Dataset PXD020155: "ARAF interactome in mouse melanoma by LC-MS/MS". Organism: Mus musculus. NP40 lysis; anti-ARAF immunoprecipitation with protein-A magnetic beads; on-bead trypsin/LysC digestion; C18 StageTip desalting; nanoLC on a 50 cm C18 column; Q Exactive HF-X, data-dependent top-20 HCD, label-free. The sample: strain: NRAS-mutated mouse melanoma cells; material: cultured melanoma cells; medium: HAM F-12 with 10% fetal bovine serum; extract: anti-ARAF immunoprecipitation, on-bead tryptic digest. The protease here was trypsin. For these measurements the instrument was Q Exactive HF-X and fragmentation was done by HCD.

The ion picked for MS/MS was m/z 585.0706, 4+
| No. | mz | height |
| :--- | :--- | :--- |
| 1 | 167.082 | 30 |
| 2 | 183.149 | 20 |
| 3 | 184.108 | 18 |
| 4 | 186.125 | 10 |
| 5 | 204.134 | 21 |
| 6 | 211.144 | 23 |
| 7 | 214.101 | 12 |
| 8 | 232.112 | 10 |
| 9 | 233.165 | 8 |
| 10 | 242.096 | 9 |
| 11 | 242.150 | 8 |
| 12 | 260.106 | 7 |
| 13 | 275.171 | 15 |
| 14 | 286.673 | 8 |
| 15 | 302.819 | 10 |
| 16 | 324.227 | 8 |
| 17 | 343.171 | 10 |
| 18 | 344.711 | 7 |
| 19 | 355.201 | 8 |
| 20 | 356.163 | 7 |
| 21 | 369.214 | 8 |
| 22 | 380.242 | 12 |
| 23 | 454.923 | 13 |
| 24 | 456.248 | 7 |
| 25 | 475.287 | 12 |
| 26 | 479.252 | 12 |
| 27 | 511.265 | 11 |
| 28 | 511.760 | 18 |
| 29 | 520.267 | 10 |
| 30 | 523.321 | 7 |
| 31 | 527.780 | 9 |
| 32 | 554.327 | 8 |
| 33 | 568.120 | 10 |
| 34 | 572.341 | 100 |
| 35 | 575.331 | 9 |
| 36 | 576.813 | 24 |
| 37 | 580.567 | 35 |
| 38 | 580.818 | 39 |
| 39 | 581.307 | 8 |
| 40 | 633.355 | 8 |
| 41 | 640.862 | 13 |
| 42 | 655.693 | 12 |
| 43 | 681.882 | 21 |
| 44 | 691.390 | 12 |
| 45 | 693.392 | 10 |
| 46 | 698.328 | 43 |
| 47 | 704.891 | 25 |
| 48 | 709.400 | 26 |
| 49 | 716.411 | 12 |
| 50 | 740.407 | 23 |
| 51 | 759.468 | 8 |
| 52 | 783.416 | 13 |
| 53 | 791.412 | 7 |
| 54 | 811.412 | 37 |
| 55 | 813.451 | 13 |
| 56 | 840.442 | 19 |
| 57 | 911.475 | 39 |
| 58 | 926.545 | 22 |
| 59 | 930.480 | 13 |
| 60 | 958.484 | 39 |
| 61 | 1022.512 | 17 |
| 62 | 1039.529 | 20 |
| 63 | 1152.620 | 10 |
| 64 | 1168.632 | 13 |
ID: QMLGERLFPLIQAMHPSLAGK 99%
PTMs: none
Explained intensity: 78%
Backbone bonds with an ion: 13 of 20
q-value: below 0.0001
Source protein: Polyadenylate-binding protein 1 (Pabpc1, P29341)
Residues: 560-580
Precursor neutral mass: 2336.253 Da
Stretches of unproven order: Q1-M2, G4-F8, S17-L18, G20-K21
Peak identities: {"y2": 204.134, "y3": 275.171, "y5": 475.287, "y6": 572.341, "y6++": 286.673, "y7": 709.400, "y7++": 355.201, "y8": 840.442, "y9": 911.475, "y10": 1039.529, "y10++": 520.267, "y11": 1152.620, "y11++": 576.813, "y12++": 633.355, "y13++": 681.882, "y13+++": 454.923, "y18+++": 655.693, "y19+++": 693.392, "b2": 260.106, "y2-H2O": 186.125, "y6-H2O": 554.327, "y7-H2O": 691.390, "y10-NH3": 1022.512, "y10-H2O++": 511.265, "y10-NH3++": 511.760, "b2-H2O": 242.096, "b3-NH3": 356.163, "b6-NH3": 698.328, "b7-NH3": 811.412, "b8-NH3": 958.484, "b8-H2O++": 479.252, "b9-H2O++": 527.780, "b11-H2O++": 640.862, "b12-H2O++": 704.891, "b13-H2O++": 740.407, "a2": 232.112, "precursor-H2O++++": 580.567, "precursor-NH3++++": 580.818, "PL-CO internal": 183.149, "PL internal": 211.144, "IQ internal": 242.150, "PLI internal": 324.227, "GER internal": 343.171, "PSLA internal": 369.214, "PLIQA internal": 523.321}